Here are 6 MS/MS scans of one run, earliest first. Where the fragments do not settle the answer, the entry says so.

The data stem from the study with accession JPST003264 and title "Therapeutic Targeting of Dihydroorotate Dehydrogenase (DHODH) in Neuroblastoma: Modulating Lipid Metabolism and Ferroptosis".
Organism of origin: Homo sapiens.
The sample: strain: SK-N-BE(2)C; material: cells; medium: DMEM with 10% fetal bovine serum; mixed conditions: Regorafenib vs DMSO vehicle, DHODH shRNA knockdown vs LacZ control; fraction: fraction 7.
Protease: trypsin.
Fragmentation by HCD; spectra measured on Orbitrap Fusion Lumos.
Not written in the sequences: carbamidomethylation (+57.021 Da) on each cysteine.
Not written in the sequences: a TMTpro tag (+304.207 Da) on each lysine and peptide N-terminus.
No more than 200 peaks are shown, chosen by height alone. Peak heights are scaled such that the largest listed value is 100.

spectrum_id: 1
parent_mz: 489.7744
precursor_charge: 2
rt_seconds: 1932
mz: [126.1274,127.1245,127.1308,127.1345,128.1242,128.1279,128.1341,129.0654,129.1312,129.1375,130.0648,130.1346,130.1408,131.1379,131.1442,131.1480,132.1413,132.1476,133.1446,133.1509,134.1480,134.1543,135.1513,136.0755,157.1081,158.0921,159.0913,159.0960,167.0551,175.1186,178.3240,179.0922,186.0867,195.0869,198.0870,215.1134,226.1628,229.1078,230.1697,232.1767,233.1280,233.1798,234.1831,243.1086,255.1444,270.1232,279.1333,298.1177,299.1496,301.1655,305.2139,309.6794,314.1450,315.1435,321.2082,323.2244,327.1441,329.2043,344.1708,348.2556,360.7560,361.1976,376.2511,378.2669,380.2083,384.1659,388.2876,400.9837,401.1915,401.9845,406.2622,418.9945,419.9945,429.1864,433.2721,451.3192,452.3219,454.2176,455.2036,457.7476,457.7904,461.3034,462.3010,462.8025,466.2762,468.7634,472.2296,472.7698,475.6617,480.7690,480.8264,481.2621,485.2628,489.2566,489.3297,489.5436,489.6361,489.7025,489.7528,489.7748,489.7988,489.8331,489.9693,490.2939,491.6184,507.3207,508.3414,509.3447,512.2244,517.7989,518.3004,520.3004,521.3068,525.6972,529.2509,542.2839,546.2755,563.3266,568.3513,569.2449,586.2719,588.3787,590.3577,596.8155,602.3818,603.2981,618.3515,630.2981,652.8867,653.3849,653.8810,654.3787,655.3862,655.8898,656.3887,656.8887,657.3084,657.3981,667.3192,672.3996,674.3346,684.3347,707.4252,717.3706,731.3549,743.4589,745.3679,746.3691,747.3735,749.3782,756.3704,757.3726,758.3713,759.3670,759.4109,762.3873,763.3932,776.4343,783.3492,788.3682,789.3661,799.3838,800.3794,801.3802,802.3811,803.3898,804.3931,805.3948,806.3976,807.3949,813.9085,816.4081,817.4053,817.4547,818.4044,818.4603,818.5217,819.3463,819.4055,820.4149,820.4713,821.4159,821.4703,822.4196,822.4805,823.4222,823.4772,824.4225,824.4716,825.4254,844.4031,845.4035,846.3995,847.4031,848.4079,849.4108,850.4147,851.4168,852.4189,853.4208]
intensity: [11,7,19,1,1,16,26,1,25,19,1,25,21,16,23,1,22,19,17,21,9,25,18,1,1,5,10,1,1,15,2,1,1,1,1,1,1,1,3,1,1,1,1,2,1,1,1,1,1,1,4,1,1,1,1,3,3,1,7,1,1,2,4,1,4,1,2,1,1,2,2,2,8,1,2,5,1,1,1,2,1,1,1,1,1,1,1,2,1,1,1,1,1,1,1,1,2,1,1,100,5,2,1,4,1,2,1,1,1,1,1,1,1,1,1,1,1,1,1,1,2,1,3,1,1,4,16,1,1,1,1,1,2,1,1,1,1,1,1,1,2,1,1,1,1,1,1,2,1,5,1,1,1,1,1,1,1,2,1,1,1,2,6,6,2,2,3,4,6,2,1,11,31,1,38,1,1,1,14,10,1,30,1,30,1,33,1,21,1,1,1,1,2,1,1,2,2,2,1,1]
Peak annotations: 175.1186 is y1 +R | 361.1976 is y2 +W | 546.2755 is y5 +GAG | 603.2981 is y6 +G | 376.2511 is b1 +A | 433.2721 is b2 +G | 618.3515 is b5 +GAG | 157.1081 is y1-H2O | 158.0921 is y1-NH3 | 344.1708 is y2-NH3 | 401.1915 is y3-NH3 | 472.2296 is y4-NH3 | 529.2509 is y5-NH3 | 586.2719 is y6-NH3 | 348.2556 is a1 | 462.3010 is a3 | 590.3577 is a5 | 480.7690 is prec-H2O^2 | 481.2621 is prec-NH3^2 | 489.7748 is prec^2 | 159.0913 is imm. W | 305.2139 is cleaved tag | 126.1274 is reporter | 127.1245 is reporter | 127.1308 is reporter | 127.1345 is reporter | 128.1242 is reporter | 128.1279 is reporter | 128.1341 is reporter | 129.1312 is reporter | 129.1375 is reporter | 130.1346 is reporter | 130.1408 is reporter | 131.1379 is reporter | 131.1442 is reporter | 131.1480 is reporter | 132.1413 is reporter | 132.1476 is reporter | 133.1446 is reporter | 133.1509 is reporter | 134.1480 is reporter | 134.1543 is reporter | 135.1513 is reporter | 159.0960 is y1-NH3 isotope
First choice: AGGAGWR
ID confidence: uncertain
Runners-up: AGGAWGR (outside chance)

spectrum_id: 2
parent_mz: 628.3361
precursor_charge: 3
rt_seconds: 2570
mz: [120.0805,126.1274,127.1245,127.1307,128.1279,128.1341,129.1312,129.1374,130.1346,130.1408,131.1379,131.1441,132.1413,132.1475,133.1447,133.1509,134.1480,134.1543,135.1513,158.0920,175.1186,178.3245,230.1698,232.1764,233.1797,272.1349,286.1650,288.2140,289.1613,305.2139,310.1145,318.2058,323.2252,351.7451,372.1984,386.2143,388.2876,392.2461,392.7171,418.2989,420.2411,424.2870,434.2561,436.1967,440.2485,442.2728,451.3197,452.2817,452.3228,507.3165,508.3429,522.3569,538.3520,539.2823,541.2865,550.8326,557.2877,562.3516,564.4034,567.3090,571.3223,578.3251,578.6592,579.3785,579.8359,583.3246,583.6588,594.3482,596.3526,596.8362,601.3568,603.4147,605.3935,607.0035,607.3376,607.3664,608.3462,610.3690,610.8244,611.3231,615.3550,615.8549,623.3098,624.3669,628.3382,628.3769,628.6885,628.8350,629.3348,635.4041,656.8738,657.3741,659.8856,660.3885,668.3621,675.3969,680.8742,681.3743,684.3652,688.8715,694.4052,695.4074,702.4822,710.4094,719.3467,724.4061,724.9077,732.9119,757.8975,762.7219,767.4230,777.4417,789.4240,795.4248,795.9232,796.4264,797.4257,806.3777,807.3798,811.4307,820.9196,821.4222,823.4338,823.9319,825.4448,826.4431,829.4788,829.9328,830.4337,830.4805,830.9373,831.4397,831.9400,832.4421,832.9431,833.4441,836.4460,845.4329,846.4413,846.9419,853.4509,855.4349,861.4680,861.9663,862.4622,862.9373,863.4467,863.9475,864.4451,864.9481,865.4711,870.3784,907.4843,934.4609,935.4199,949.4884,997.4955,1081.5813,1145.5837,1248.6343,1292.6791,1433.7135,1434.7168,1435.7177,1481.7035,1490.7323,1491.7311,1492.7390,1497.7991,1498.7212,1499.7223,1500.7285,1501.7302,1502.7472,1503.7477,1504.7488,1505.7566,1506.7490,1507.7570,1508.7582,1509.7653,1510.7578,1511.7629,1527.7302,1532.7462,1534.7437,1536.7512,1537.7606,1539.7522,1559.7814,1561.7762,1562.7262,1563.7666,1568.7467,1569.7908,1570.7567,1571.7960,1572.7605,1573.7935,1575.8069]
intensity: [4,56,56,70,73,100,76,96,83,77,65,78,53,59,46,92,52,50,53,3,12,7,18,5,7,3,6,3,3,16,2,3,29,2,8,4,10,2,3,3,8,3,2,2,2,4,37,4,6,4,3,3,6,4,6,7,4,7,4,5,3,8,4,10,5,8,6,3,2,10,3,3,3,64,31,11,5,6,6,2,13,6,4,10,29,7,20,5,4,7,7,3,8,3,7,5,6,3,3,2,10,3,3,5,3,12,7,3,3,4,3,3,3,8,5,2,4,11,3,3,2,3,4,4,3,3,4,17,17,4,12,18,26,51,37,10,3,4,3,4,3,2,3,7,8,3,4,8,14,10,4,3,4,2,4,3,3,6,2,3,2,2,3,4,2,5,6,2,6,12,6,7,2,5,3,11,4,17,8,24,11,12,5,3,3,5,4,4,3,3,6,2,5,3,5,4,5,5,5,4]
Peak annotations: 175.1186 is y1 +R | 289.1613 is y2 +N | 436.1967 is y3 +M(+15.99) | 870.3784 is y7 | 452.2817 is b1 +F | 507.3165 is b3^2 +KE | 550.8326 is b4^2 +S | 624.3669 is b5^2 +F | 659.8856 is b6^2 +A | 724.4061 is b7^2 +E | 158.0920 is y1-NH3 | 272.1349 is y2-NH3 | 372.1984 is y3-CH4SO | 719.3467 is y6-CH4SO | 806.3777 is y7-CH4SO | 935.4199 is y8-CH4SO | 615.3550 is b5-H2O^2 | 424.2870 is a1 | 607.0035 is prec-CH4SO^3 | 628.3382 is prec^3 | 120.0805 is imm. F | 305.2139 is cleaved tag | 126.1274 is reporter | 127.1245 is reporter | 127.1307 is reporter | 128.1279 is reporter | 128.1341 is reporter | 129.1312 is reporter | 129.1374 is reporter | 130.1346 is reporter | 130.1408 is reporter | 131.1379 is reporter | 131.1441 is reporter | 132.1413 is reporter | 132.1475 is reporter | 133.1447 is reporter | 133.1509 is reporter | 134.1480 is reporter | 134.1543 is reporter | 135.1513 is reporter | 607.3376 is prec-CH4SO^3 isotope | 615.8549 is b5-H2O^2 isotope | 660.3885 is b6^2 isotope | 724.9077 is b7^2 isotope | 807.3798 is y7-CH4SO isotope
First choice: FKESFAEM(+15.99)NR
ID confidence: probable
Runners-up: none in contention
Modifications: oxidation on M8 | Calculated mass: 1881.9904 Da | Error: -2.1 ppm | Residues whose order the peaks leave open: K2-E3

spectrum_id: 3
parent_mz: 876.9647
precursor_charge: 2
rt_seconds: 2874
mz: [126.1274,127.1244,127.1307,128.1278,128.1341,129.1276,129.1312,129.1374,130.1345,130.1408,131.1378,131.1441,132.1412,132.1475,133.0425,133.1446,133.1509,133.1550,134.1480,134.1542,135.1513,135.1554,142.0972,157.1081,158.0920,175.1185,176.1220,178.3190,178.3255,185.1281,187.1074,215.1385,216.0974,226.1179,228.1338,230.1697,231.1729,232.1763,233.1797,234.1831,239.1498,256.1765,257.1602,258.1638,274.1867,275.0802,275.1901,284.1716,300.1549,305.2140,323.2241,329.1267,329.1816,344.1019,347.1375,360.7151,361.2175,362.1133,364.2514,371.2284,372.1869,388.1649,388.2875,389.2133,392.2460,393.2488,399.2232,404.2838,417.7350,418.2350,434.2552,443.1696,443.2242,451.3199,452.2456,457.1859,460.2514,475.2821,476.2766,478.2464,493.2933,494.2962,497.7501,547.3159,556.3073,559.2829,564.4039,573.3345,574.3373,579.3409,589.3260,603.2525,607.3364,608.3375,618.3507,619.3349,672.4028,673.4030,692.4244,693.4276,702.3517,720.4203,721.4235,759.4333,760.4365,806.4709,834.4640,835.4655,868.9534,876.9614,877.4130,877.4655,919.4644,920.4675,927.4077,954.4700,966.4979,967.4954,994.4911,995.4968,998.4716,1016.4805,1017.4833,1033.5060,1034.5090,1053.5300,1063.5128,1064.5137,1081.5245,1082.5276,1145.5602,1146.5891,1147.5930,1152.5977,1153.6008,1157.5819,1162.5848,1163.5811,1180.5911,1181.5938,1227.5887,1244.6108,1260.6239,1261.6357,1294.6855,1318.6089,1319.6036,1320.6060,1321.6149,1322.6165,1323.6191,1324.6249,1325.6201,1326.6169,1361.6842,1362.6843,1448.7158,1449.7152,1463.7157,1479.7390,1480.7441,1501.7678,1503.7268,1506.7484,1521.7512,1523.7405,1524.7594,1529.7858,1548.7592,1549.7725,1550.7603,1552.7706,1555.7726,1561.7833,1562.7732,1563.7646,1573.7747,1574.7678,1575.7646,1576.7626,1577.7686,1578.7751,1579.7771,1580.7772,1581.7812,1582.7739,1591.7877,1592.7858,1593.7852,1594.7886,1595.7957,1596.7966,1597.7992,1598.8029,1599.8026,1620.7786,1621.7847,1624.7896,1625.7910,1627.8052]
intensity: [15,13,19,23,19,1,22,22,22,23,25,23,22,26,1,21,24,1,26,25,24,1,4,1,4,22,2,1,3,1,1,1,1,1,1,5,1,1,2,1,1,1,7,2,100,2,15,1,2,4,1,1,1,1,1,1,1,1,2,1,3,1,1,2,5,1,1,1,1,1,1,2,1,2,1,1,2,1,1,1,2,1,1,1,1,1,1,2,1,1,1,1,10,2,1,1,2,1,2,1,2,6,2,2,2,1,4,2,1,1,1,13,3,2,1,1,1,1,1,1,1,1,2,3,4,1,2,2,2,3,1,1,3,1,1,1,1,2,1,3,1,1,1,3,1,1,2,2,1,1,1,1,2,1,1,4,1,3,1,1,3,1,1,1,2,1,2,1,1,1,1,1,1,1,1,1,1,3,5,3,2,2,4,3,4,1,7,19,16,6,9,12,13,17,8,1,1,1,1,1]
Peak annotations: 175.1185 is y1 +R | 274.1867 is y2 +V | 389.2133 is y3 +D | 460.2514 is y4 +A | 573.3345 is y5 +I | 672.4028 is y6 +V | 759.4333 is y7 +S | 919.4644 is y8 +C | 1033.5060 is y9 +N | 1146.5891 is y10 +L | 1260.6239 is y11 +N | 1361.6842 is y12 +T | 392.2460 is b1 +S | 493.2933 is b2 +T | 607.3364 is b3 +N | 720.4203 is b4 +L | 834.4640 is b5 +N | 994.4911 is b6 +C | 1081.5245 is b7 +S | 1180.5911 is b8 +V | 1479.7390 is b11 +IAD | 157.1081 is y1-H2O | 158.0920 is y1-NH3 | 256.1765 is y2-H2O | 257.1602 is y2-NH3 | 372.1869 is y3-NH3 | 443.2242 is y4-NH3 | 556.3073 is y5-NH3 | 1016.4805 is y9-NH3 | 475.2821 is b2-H2O | 589.3260 is b3-H2O | 1063.5128 is b7-H2O | 1162.5848 is b8-H2O | 1561.7833 is b12-NH3 | 364.2514 is a1 | 579.3409 is a3 | 692.4244 is a4 | 806.4709 is a5 | 966.4979 is a6 | 1053.5300 is a7 | 1152.5977 is a8 | 876.9614 is prec^2 | 185.1281 is int. IA | 187.1074 is int. SV | 216.0974 is int. TN | 228.1338 is int. NL | 275.0802 is int. NC | 300.1549 is int. IAD | 329.1267 is int. CSV-H2O | 329.1816 is int. TNL | 344.1019 is int. NCS-H2O | 347.1375 is int. CSV | 362.1133 is int. NCS | 371.2284 is int. SVIA | 388.1649 is int. LNC | 399.2232 is int. VIAD | 133.0425 is imm. C(cam) | 305.2140 is cleaved tag | 126.1274 is reporter | 127.1244 is reporter | 127.1307 is reporter | 128.1278 is reporter | 128.1341 is reporter | 129.1276 is reporter | 129.1312 is reporter | 129.1374 is reporter | 130.1345 is reporter | 130.1408 is reporter | 131.1378 is reporter | 131.1441 is reporter | 132.1412 is reporter | 132.1475 is reporter | 133.1446 is reporter | 133.1509 is reporter | 133.1550 is reporter | 134.1480 is reporter | 134.1542 is reporter | 135.1513 is reporter | 135.1554 is reporter | 176.1220 is y1 isotope | 258.1638 is y2-NH3 isotope | 275.1901 is y2 isotope | 393.2488 is b1 isotope | 494.2962 is b2 isotope | 574.3373 is y5 isotope | 608.3375 is b3 isotope | 673.4030 is y6 isotope | 693.4276 is a4 isotope | 721.4235 is b4 isotope | 835.4655 is b5 isotope | 920.4675 is y8 isotope | 967.4954 is a6 isotope | 995.4968 is b6 isotope | 1082.5276 is b7 isotope | 1153.6008 is a8 isotope | 1562.7732 is b12-NH3 isotope | 1563.7646 is b12-NH3 2nd isotope
First choice: STNLNCSVIADVR
ID confidence: secure
Runners-up: none in contention
Modifications: only the fixed ones | Calculated mass: 1751.9161 Da | Error: -0.7 ppm | Residues whose order the peaks leave open: none

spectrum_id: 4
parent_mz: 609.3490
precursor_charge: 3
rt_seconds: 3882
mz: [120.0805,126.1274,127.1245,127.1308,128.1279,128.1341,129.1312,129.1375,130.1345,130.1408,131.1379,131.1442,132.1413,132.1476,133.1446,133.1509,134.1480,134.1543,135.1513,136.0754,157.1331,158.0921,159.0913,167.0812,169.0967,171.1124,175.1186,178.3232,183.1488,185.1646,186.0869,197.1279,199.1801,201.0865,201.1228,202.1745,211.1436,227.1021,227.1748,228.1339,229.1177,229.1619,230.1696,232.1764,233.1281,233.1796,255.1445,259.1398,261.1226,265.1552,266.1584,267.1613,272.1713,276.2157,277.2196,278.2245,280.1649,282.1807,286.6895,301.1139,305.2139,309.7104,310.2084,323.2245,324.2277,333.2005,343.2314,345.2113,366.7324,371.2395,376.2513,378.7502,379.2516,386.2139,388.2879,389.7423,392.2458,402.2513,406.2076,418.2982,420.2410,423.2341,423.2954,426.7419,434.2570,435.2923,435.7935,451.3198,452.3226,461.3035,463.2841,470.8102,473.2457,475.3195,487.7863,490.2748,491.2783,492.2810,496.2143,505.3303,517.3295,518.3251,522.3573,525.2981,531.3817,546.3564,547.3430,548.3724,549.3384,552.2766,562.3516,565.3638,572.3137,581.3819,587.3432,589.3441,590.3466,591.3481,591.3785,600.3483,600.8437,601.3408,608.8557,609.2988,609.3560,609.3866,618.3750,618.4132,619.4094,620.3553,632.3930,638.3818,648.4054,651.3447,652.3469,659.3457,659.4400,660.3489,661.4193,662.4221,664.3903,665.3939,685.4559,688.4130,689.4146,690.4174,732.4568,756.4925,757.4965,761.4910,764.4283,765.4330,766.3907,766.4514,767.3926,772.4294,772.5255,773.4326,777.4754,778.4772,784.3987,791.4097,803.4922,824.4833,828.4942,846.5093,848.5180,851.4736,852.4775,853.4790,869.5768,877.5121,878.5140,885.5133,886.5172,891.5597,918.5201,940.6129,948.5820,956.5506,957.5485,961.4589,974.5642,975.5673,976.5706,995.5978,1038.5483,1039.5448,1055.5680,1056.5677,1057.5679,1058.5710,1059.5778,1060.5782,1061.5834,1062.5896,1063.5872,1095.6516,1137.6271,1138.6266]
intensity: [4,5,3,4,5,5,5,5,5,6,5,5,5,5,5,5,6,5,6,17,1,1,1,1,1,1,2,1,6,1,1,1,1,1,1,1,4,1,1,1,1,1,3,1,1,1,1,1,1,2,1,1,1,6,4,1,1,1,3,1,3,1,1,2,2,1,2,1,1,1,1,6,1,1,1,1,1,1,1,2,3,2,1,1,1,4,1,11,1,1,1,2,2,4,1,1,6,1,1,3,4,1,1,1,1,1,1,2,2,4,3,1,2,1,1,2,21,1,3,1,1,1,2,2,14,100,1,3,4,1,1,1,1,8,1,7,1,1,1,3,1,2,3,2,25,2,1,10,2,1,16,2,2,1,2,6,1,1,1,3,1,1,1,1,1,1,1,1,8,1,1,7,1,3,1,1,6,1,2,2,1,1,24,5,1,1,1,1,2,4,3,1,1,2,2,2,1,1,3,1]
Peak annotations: 175.1186 is y1 +R | 423.2341 is y3 +FT | 552.2766 is y4 +E | 651.3447 is y5 +V | 764.4283 is y6 +L | 877.5121 is y7 +I | 974.5642 is y8 +P | 487.7863 is y8^2 | 1137.6271 is y9 +Y | 420.2410 is b1 +D | 491.2783 is b2 +A | 590.3466 is b3 +V | 689.4146 is b4 +V | 852.4775 is b5 +Y | 158.0921 is y1-NH3 | 259.1398 is y2-NH3 | 406.2076 is y3-NH3 | 956.5506 is y8-H2O | 392.2458 is a1 | 463.2841 is a2 | 562.3516 is a3 | 661.4193 is a4 | 824.4833 is a5 | 171.1124 is int. AV | 183.1488 is int. PI-CO | 199.1801 is int. IL-CO | 201.1228 is int. VE-CO | 211.1436 is int. PI | 227.1748 is int. IL | 229.1177 is int. VE | 233.1281 is int. YP-CO | 261.1226 is int. YP | 324.2277 is int. PIL | 423.2954 is int. PILV | 120.0805 is imm. F | 136.0754 is imm. Y | 305.2139 is cleaved tag | 126.1274 is reporter | 127.1245 is reporter | 127.1308 is reporter | 128.1279 is reporter | 128.1341 is reporter | 129.1312 is reporter | 129.1375 is reporter | 130.1345 is reporter | 130.1408 is reporter | 131.1379 is reporter | 131.1442 is reporter | 132.1413 is reporter | 132.1476 is reporter | 133.1446 is reporter | 133.1509 is reporter | 134.1480 is reporter | 134.1543 is reporter | 135.1513 is reporter | 492.2810 is b2 isotope | 591.3481 is b3 isotope | 652.3469 is y5 isotope | 690.4174 is b4 isotope | 765.4330 is y6 isotope | 853.4790 is b5 isotope | 878.5140 is y7 isotope | 957.5485 is y8-H2O isotope | 975.5673 is y8 isotope | 976.5706 is y8 2nd isotope | 1138.6266 is y9 isotope
First choice: DAVVYPILVEFTR
ID confidence: secure
Runners-up: none in contention
Modifications: only the fixed ones | Calculated mass: 1825.0310 Da | Error: -3.2 ppm | Residues whose order the peaks leave open: F11-T12

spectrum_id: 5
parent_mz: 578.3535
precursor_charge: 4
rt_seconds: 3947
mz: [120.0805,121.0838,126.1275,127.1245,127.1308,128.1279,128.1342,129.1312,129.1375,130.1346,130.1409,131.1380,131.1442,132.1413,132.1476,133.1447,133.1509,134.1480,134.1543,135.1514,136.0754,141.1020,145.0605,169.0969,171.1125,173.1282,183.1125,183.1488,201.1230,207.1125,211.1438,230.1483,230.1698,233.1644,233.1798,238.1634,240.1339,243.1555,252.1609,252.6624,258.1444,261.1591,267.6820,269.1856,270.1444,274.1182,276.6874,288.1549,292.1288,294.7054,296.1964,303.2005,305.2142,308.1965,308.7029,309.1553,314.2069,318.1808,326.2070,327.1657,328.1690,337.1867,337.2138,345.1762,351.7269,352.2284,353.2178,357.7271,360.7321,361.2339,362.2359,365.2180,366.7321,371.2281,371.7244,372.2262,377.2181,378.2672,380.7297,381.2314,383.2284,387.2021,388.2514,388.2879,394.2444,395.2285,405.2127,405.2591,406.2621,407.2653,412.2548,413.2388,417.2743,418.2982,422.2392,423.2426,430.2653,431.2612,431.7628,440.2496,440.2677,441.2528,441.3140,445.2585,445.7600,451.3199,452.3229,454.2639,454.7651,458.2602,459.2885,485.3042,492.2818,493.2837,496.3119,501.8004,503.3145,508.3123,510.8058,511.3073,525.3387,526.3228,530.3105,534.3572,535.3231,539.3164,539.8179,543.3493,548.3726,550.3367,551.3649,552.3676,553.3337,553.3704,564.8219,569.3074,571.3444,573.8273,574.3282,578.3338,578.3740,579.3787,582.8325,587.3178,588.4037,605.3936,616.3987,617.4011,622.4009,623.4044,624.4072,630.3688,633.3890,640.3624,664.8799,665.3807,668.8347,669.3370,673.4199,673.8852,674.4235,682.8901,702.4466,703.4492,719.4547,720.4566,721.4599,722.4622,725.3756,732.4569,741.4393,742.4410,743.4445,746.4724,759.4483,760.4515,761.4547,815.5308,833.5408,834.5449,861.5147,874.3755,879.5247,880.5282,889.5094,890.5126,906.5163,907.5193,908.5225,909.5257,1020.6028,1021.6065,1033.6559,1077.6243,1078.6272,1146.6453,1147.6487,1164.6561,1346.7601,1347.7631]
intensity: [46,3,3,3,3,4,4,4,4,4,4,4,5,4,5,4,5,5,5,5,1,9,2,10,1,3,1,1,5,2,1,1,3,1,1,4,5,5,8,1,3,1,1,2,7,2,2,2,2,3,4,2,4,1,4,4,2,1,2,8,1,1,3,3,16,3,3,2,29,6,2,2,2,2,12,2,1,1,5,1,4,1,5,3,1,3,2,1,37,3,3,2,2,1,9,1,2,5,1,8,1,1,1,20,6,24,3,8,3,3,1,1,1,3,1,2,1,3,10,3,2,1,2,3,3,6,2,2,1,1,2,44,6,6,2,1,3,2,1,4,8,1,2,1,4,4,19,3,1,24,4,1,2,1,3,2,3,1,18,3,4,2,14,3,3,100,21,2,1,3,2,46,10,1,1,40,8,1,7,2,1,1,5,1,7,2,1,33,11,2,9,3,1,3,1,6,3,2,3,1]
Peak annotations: 451.3199 is y1 +K | 552.3676 is y2 +T | 276.6874 is y2^2 | 623.4044 is y3 +A | 720.4566 is y4 +P | 360.7321 is y4^2 | 833.5408 is y5 +L | 417.2743 is y5^2 | 1033.6559 is y7 +SL | 702.4466 is y11^2 | 406.2621 is b1 +T | 503.3145 is b2 +P | 616.3987 is b3 +I | 673.4199 is b4 +G | 760.4515 is b5 +S | 907.5193 is b6 +F | 1020.6028 is b7 +L | 1077.6243 is b8 +G | 1164.6561 is b9 +S | 534.3572 is y2-H2O | 267.6820 is y2-H2O^2 | 605.3936 is y3-H2O | 303.2005 is y3-H2O^2 | 351.7269 is y4-H2O^2 | 815.5308 is y5-H2O | 485.3042 is b2-H2O | 742.4410 is b5-H2O | 889.5094 is b6-H2O | 1146.6453 is b9-H2O | 1346.7601 is b11-H2O | 378.2672 is a1 | 588.4037 is a3 | 732.4569 is a5 | 879.5247 is a6 | 141.1020 is int. PA-CO | 145.0605 is int. GS | 169.0969 is int. PA | 171.1125 is int. IG | 173.1282 is int. SL-CO | 183.1125 is int. SL-H2O | 183.1488 is int. PI-CO | 201.1230 is int. SL | 211.1438 is int. PI | 233.1644 is int. FL-CO | 240.1339 is int. IGS-H2O | 258.1444 is int. IGS | 261.1591 is int. FL | 270.1444 is int. PAT | 274.1182 is int. GSF-H2O | 288.1549 is int. SLS | 292.1288 is int. GSF | 296.1964 is int. LSL-H2O | 314.2069 is int. LSL | 318.1808 is int. FLG | 345.1762 is int. GSLS | 371.2281 is int. LGSL | 383.2284 is int. LPAT | 405.2127 is int. IGSF | 120.0805 is imm. F | 305.2142 is cleaved tag | 126.1275 is reporter | 127.1245 is reporter | 127.1308 is reporter | 128.1279 is reporter | 128.1342 is reporter | 129.1312 is reporter | 129.1375 is reporter | 130.1346 is reporter | 130.1409 is reporter | 131.1380 is reporter | 131.1442 is reporter | 132.1413 is reporter | 132.1476 is reporter | 133.1447 is reporter | 133.1509 is reporter | 134.1480 is reporter | 134.1543 is reporter | 135.1514 is reporter | 121.0838 is imm. F isotope | 352.2284 is y4-H2O^2 isotope | 361.2339 is y4^2 isotope | 407.2653 is b1 isotope | 452.3229 is y1 isotope | 553.3704 is y2 isotope | 617.4011 is b3 isotope | 624.4072 is y3 isotope | 674.4235 is b4 isotope | 721.4599 is y4 isotope | 722.4622 is y4 2nd isotope | 743.4445 is b5-H2O isotope | 761.4547 is b5 isotope | 834.5449 is y5 isotope | 880.5282 is a6 isotope | 890.5126 is b6-H2O isotope | 908.5225 is b6 isotope | 909.5257 is b6 2nd isotope | 1021.6065 is b7 isotope | 1078.6272 is b8 isotope | 1147.6487 is b9-H2O isotope | 1347.7631 is b11-H2O isotope
First choice: TPIGSFLGSLSLLPATK
ID confidence: secure
Runners-up: none in contention
Modifications: only the fixed ones | Calculated mass: 2309.3856 Da | Error: -0.3 ppm | Residues whose order the peaks leave open: S11-L12

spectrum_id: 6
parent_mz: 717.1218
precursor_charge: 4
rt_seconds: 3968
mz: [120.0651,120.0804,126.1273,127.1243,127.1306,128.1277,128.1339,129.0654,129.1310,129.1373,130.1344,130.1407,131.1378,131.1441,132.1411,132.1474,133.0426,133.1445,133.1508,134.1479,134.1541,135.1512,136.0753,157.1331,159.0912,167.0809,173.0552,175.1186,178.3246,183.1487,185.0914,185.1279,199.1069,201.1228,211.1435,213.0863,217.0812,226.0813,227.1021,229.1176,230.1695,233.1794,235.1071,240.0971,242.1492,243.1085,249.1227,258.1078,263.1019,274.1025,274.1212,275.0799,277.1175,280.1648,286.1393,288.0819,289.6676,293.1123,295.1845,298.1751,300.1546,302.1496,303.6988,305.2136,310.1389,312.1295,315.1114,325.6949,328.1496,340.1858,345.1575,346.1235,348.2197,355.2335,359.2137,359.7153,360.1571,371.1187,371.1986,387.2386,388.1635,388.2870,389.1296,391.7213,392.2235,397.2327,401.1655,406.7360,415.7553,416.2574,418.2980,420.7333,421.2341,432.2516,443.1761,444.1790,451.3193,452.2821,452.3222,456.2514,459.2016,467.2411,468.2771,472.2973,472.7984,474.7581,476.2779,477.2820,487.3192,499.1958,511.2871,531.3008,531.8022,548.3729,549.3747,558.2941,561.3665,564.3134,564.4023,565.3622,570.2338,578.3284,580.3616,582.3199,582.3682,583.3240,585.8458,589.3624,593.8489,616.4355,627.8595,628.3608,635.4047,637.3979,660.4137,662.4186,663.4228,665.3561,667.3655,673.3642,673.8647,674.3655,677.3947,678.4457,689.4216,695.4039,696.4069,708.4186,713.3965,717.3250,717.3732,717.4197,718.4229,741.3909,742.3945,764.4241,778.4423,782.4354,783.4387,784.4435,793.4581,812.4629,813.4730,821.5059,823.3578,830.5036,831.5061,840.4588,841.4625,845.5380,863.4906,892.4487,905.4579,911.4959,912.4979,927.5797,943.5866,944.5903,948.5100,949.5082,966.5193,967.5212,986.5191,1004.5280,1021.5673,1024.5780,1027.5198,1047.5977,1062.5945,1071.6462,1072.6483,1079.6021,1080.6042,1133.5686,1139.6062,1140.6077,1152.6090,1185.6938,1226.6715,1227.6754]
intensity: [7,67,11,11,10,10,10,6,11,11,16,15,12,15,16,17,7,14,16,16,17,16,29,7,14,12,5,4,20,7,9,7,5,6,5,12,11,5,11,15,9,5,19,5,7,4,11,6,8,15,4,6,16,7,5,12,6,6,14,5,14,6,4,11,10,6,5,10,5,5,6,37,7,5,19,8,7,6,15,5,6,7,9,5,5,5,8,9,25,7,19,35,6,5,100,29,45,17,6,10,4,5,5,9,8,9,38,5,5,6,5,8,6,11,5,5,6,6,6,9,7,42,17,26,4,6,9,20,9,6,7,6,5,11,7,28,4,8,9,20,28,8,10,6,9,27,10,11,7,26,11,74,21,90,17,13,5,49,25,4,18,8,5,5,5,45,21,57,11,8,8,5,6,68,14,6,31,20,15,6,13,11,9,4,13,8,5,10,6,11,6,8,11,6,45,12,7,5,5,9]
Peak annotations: 451.3193 is y1 +K | 580.3616 is y2 +E | 708.4186 is y3 +Q | 821.5059 is y4 +L | 1047.5977 is y6 +PE | 452.2821 is b1 +F | 662.4186 is b3 +PL | 793.4581 is b4 +M | 1021.5673 is b6 +LD | 1152.6090 is b7 +M | 120.0804 is imm. F | 133.0426 is imm. C(cam) | 136.0753 is imm. Y | 305.2136 is cleaved tag | 126.1273 is reporter | 127.1243 is reporter | 127.1306 is reporter | 128.1277 is reporter | 128.1339 is reporter | 129.1310 is reporter | 129.1373 is reporter | 130.1344 is reporter | 130.1407 is reporter | 131.1378 is reporter | 131.1441 is reporter | 132.1411 is reporter | 132.1474 is reporter | 133.1445 is reporter | 133.1508 is reporter | 134.1479 is reporter | 134.1541 is reporter | 135.1512 is reporter | 452.3222 is y1 isotope | 663.4228 is b3 isotope
First choice: FPLMLDMYELCTPELQEK
ID confidence: probable
Runners-up: none in contention
Modifications: only the fixed ones | Calculated mass: 2864.4659 Da | Error: -2.7 ppm | Residues whose order the peaks leave open: P2-L3, L5-D6, Y8-T12, P13-E14